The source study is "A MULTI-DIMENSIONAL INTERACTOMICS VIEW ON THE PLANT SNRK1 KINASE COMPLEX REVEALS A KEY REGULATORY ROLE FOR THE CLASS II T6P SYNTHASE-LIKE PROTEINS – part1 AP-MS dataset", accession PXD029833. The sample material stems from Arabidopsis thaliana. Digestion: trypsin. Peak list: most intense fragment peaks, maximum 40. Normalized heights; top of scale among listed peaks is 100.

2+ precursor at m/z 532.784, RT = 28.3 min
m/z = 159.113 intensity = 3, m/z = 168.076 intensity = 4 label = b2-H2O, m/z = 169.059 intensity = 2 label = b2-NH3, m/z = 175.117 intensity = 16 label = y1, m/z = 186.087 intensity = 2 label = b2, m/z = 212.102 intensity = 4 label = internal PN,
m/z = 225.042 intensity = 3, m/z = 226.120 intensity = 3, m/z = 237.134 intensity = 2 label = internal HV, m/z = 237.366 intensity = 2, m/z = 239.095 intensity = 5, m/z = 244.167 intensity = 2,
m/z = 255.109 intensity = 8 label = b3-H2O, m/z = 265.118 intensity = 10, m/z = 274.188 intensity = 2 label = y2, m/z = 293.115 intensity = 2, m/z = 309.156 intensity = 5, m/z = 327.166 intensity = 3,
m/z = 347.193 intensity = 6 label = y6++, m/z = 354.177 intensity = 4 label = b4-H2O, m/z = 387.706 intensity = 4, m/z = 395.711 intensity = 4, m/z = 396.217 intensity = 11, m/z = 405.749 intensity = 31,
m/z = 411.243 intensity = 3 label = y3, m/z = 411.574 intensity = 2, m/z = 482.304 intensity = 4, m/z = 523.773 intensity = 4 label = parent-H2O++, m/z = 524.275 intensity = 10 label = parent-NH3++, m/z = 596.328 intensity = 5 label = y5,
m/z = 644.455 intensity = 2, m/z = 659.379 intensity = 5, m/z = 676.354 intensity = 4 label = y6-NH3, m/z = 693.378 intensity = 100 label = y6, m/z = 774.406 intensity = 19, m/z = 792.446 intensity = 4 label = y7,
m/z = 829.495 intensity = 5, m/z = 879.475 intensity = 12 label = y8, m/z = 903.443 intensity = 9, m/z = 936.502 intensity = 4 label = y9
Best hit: QGSVPNAHVR [very high, 99%]
Elemental formula: C44H73N17O14; Calculated mass: 1063.5523 Da; Matched intensity: 60%; Backbone bonds with an ion: 8 of 9